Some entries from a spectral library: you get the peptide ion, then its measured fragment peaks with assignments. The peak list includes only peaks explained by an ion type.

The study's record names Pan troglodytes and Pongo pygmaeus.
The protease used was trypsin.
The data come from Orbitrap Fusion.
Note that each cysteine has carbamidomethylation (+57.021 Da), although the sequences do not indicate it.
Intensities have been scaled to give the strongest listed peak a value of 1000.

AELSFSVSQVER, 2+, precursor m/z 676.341
173.094 ... 119 a_2; 201.086 ... 235 b_2; 403.225 ... 117 y_3; 618.313 ... 296 y_5; 717.384 ... 193 y_6;
804.416 ... 1000 y_7; 951.507 ... 235 y_8; 1038.507 ... 721 y_9; 1151.621 ... 235 y_10
Probability correct: 99%

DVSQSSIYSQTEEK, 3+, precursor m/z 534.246
101.072 ... 41 imm(Q); 130.087 ... 38 y_1-17; 136.077 ... 702 imm(Y); 147.113 ... 64 y_1; 187.108 ... 1000 a_2;
203.101 ... 102 y_3(2+); 215.103 ... 147 b_2; 216.100 ... 355 internal SQ; 258.147 ... 50 y_2-18; 285.122 ... 44 internal SQS-18;
303.130 ... 50 internal SQS; 360.145 ... 45 internal TEE; 387.185 ... 44 y_3-18; 405.200 ... 50 y_3; 412.184 ... 56 b_4-18;
430.198 ... 44 b_4; 506.248 ... 196 y_4; 586.249 ... 41 b_6-18; 604.256 ... 44 b_6; 617.275 ... 44 y_5-17;
634.305 ... 129 y_5; 699.342 ... 70 b_7-18; 703.326 ... 97 y_6-18; 704.317 ... 49 y_6-17; 721.328 ... 310 y_6;
866.396 ... 38 y_7-18; 884.408 ... 275 y_7; 997.493 ... 88 y_8; 1084.524 ... 56 y_9; 1171.561 ... 53 y_10
Probability correct: 99%

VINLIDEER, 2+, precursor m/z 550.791
185.164 ... 1000 a_2; 213.158 ... 490 b_2; 304.165 ... 227 y_2; 327.203 ... 461 b_3; 433.198 ... 206 y_3;
548.227 ... 510 y_4; 661.323 ... 516 y_5; 774.409 ... 462 y_6; 871.404 ... 274 y_7-17; 888.430 ... 863 y_7
Probability correct: 90%

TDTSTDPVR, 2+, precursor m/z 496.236
175.119 ... 63 y_1; 189.088 ... 333 a_2; 217.081 ... 522 b_2; 300.122 ... 36 b_3-18; 318.133 ... 85 b_3;
354.217 ... 35 y_3-17; 371.240 ... 731 y_3; 387.154 ... 50 b_4-18; 486.269 ... 139 y_4; 487.234 ... 39 precursor-18(2+);
587.310 ... 353 y_5; 674.346 ... 611 y_6; 757.390 ... 33 y_7-18; 758.364 ... 30 y_7-17; 775.388 ... 1000 y_7;
872.419 ... 104 y_8-18; 890.414 ... 101 y_8
Probability correct: 99%